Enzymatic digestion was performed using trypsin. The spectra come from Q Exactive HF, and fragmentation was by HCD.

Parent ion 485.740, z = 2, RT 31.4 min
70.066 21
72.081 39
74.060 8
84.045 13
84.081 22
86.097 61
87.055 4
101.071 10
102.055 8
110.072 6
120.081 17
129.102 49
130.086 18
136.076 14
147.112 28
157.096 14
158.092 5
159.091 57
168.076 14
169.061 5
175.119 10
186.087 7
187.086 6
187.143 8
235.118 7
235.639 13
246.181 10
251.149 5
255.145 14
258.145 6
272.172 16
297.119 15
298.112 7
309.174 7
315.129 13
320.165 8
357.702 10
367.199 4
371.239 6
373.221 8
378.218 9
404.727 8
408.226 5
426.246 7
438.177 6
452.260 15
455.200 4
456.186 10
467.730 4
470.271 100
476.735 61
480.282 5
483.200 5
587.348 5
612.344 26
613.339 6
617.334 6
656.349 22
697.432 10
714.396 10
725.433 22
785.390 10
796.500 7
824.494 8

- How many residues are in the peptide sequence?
  Number of residues: 8.

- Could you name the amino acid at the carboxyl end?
  Arginine [R].

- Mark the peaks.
  Imm-P at 70.066 | Imm-T at 74.060 | Imm-E-H2O at 84.045 | a1 at 101.071 | Imm-E at 102.055 | a2 at 158.092 | Imm-W at 159.091 | b2-H2O at 168.076 | b2-NH3 at 169.061 | y1 at 175.119 | b2 at 186.087 | y4++ at 235.639 | y2-NH3 at 255.145 | y2 at 272.172 | b3-H2O at 297.119 | b3 at 315.129 | y5-NH3++ at 320.165 | y3 at 373.221 | y4-H2O at 452.260 | y4 at 470.271 | p-H2O++ at 476.735 | b4-H2O at 483.200 | y5 at 656.349 | y6 at 785.390

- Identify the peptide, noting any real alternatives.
  1. QGEWPTPR: 99%

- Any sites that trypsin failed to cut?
  Zero missed sites.

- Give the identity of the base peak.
  The ion observed at m/z 470.271 is y4. It represents the last 4 residues (PTPR), charge 1+.

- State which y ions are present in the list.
  y1, y2, y3, y4, y5 and y6.

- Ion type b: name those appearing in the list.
  b2 and b3.